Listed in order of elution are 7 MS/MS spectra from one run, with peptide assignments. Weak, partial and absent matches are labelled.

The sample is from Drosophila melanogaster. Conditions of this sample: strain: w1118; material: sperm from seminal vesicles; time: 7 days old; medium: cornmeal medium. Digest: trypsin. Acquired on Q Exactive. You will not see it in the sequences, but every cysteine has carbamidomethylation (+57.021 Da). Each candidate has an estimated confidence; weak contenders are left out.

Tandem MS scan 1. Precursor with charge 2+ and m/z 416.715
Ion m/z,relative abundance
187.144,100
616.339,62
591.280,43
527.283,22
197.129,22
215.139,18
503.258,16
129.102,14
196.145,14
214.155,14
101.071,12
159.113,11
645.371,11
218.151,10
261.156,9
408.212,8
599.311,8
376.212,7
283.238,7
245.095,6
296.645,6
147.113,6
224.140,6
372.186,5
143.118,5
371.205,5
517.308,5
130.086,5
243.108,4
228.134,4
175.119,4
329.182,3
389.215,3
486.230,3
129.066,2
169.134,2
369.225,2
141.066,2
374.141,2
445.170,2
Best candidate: QLPM(ox)EAK
Confidence: confident
Modifications: oxidation on M4
Molecular formula: C35H61N9O12S
Matched intensity: 28%
Annotated peaks: {"147.113": "y1", "218.151": "y2", "591.280": "y5", "486.230": "b4", "129.102": "y1-H2O", "130.086": "y1-NH3", "329.182": "y3-H2O", "527.283": "y5-CH4SO", "224.140": "b2-H2O", "101.071": "a1", "214.155": "a2", "374.141": "PM(ox)E internal"}

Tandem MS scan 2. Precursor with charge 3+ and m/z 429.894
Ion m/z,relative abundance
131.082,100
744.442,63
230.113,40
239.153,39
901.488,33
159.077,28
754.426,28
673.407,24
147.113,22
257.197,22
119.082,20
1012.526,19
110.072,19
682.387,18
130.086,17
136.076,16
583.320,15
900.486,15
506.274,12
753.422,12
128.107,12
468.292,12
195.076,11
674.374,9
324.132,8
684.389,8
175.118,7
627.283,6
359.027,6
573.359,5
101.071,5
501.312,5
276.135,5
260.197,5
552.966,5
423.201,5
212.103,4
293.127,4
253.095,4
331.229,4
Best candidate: SATQFAVDHALK
Confidence: confident
Modifications: none
Molecular formula: C57H90N16O18
Matched intensity: 49%
Annotated peaks: {"147.113": "y1", "260.197": "y2", "331.229": "y3", "468.292": "y4", "583.320": "y5", "682.387": "y6", "753.422": "y7", "900.486": "y8", "159.077": "b2", "130.086": "y1-NH3", "131.082": "a2", "212.103": "TQ-H2O internal", "230.113": "TQ internal", "253.095": "DH internal", "276.135": "QF internal", "324.132": "DHA internal", "423.201": "AVDH internal", "101.071": "imm. Q", "110.072": "imm. H"}

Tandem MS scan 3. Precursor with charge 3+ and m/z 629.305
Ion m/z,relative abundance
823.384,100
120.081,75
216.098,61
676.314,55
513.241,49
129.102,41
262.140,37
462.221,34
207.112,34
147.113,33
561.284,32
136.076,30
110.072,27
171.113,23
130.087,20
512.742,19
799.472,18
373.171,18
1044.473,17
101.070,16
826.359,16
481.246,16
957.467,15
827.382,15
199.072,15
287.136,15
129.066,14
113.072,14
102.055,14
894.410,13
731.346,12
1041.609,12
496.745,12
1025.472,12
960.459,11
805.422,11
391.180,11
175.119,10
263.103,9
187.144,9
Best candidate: TNAIHNLNNAFDVAEDK
Confidence: confident
Modifications: none
Molecular formula: C80H124N24O29
Matched intensity: 65%
Annotated peaks: {"147.113": "y1", "262.140": "y2", "391.180": "y3", "462.221": "y4", "561.284": "y5", "676.314": "y6", "823.384": "y7", "894.410": "y8", "216.098": "b2", "287.136": "b3", "496.745": "b9²⁺", "129.102": "y1-H2O", "130.087": "y1-NH3", "373.171": "y3-H2O", "199.072": "b2-NH3", "171.113": "VA internal", "263.103": "FD internal", "102.055": "imm. E", "110.072": "imm. H", "120.081": "imm. F"}

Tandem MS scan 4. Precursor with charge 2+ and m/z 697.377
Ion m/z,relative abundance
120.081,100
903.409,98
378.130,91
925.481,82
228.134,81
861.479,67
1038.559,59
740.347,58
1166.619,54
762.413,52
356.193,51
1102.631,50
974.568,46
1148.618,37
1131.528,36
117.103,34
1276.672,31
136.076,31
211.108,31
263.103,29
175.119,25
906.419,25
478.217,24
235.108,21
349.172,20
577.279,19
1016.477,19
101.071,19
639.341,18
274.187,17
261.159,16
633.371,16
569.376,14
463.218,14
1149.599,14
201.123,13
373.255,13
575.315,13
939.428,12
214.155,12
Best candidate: VQQLYEM(ox)IVVR
Confidence: confident
Modifications: oxidation on M7
Molecular formula: C62H104N16O18S
Matched intensity: 54%
Annotated peaks: {"175.119": "y1", "274.187": "y2", "373.255": "y3", "633.371": "y5", "762.413": "y6", "925.481": "y7", "1038.559": "y8", "1166.619": "y9", "228.134": "b2", "356.193": "b3", "569.376": "y5-CH4SO", "861.479": "y7-CH4SO", "974.568": "y8-CH4SO", "1102.631": "y9-CH4SO", "1148.618": "y9-H2O", "1149.599": "y9-NH3", "1276.672": "y10-H2O", "211.108": "b2-NH3", "101.071": "imm. Q", "136.076": "imm. Y"}
Further peaks fit a co-eluting peptide: FDDIYYVESDK (2+), giving b2 263.103, y3 349.172, b3 378.130, y4 478.217, y5 577.279, y6 740.347, y7 903.409

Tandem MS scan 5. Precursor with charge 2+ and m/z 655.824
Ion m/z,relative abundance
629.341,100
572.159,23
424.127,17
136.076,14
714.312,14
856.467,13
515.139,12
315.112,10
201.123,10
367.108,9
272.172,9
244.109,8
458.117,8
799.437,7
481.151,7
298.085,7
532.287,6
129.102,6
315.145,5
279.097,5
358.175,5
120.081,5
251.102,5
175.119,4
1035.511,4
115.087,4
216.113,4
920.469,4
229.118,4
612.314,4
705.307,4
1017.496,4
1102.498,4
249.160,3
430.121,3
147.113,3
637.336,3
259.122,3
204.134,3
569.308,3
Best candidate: YDIDASLTLDGK
Confidence: probable
Modifications: none
Molecular formula: C57H91N13O22
Matched intensity: 37%
Annotated peaks: {"147.113": "y1", "204.134": "y2", "279.097": "b2", "129.102": "y1-H2O", "629.341": "y6-NH3", "251.102": "a2", "136.076": "imm. Y"}

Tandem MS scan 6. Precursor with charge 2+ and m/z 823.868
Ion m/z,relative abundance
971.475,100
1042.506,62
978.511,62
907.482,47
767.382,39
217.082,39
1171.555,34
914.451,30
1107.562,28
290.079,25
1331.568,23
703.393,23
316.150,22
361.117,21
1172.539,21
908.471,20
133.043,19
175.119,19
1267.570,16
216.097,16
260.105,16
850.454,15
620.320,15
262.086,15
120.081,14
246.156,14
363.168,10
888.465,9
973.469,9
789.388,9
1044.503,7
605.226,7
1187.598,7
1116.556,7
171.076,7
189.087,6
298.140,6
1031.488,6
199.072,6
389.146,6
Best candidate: TDVCEAGFFNM(ox)LAR
Confidence: confident
Modifications: oxidation on M11
Molecular formula: C70H107N19O23S2
Matched intensity: 78%
Annotated peaks: {"175.119": "y1", "246.156": "y2", "620.320": "y5", "767.382": "y6", "914.451": "y7", "971.475": "y8", "1042.506": "y9", "1171.555": "y10", "217.082": "b2", "316.150": "b3", "605.226": "b5", "850.454": "y7-CH4SO", "907.482": "y8-CH4SO", "978.511": "y9-CH4SO", "1107.562": "y10-CH4SO", "199.072": "b2-H2O", "298.140": "b3-H2O", "189.087": "a2", "260.105": "VC internal", "262.086": "NM(ox) internal", "290.079": "CE internal", "361.117": "CEA internal", "389.146": "VCE internal", "120.081": "imm. F", "133.043": "imm. C(cam)"}

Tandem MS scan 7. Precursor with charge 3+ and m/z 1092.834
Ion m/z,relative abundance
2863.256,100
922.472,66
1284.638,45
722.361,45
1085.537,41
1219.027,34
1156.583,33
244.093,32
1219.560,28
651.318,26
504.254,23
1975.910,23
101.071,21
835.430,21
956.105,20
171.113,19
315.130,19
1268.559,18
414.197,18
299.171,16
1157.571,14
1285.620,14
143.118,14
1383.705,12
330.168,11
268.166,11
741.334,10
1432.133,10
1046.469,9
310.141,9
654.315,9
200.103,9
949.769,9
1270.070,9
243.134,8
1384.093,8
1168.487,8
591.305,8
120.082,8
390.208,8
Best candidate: VAQDPTEVTNMNPYSFYDELQDKSELDK
Confidence: possible
Annotated peaks: {"504.254": "y4", "591.305": "y5", "1219.027": "y20²⁺", "1268.559": "y21²⁺", "2863.256": "y24", "1432.133": "y24²⁺", "171.113": "b2", "299.171": "b3", "414.197": "b4", "741.334": "b7", "651.318": "y11-H2O²⁺", "143.118": "a2", "101.071": "imm. Q", "120.082": "imm. F"}